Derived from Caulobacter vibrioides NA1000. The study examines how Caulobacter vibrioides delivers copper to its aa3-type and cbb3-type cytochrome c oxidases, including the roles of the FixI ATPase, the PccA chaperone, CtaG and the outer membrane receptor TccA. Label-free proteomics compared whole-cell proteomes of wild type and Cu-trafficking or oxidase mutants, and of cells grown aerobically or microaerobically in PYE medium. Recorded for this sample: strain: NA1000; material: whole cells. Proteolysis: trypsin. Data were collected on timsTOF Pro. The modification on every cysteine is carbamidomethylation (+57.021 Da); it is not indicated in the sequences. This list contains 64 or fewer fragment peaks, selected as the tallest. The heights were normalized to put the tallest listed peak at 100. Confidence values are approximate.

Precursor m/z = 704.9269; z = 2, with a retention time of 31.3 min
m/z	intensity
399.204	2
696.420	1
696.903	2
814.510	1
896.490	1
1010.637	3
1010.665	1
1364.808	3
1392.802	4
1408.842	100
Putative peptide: NQRPVTAQILLR (weak, 60%)
Peak assignments: 814.51: y7, 1010.64: y9 +PV, 399.20: b3 +NQR, 696.42: parent-NH3^2, 1408.84: parent